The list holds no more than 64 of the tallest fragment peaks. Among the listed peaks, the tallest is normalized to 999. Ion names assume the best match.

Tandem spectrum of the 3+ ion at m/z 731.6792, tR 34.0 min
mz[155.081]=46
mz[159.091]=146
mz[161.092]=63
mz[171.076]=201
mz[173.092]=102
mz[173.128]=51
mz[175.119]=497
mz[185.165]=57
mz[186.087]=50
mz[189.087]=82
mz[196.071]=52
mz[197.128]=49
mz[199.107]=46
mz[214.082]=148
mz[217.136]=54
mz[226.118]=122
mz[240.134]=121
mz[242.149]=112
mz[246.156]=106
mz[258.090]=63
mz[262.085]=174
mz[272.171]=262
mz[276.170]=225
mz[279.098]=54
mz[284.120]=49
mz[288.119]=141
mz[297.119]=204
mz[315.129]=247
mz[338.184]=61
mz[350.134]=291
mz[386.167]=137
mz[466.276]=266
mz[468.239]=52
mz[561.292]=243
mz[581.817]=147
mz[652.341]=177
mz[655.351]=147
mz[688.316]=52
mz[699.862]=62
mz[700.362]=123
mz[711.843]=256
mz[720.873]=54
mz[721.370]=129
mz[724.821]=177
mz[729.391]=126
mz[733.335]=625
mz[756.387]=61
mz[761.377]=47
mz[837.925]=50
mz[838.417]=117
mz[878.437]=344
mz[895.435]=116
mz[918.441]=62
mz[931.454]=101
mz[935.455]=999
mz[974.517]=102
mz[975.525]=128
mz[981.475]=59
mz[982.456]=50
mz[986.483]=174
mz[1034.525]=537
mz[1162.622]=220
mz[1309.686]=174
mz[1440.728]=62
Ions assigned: y1 (175.119) | y2 (338.184) | y3 (466.276) | y5 (652.341) | y7 (878.437) | y8 (935.455) | y8^2 (468.239) | y9 (1034.525) | y10 (1162.622) | y10^2 (581.817) | y11 (1309.686) | y11^2 (655.351) | y12 (1440.728) | y12^2 (720.873) | y13^2 (756.387) | y14^2 (837.925) | y15^2 (895.435) | y17^2 (981.475) | y8-NH3 (918.441) | b2-H2O (214.082) | b3-H2O (315.129) | b4-H2O (386.167) | GP internal (155.081) | ST-CO internal (161.092) | ST-H2O internal (171.076) | TA internal (173.092) | ST internal (189.087) | FK internal (276.170) | DY internal (279.098) | TAD internal (288.119) | ADY internal (350.134)
Leading candidate: (+43.01)-TSTADYAMFKVGPEADKYR 99%
Formula: C96H145N25O32S
Intensity explained: 58%
Backbone bonds with an ion: 14 of 18
Protein: Fibrinogen gamma chain (FGG, P02679)
Protein positions: 283-301
Taxon: Homo sapiens
Observed mass: 2192.016 Da

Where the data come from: The sample material stems from Homo sapiens. Conditions of this sample: material: lung tissue; clinical group: lung squamous cell carcinoma tumor; method: label-free LC-MS/MS, Q Exactive, basic reversed-phase fractionation; fraction: bRPLC fraction 07. The proteins had been digested by trypsin. MS2 fragmentation method: HCD.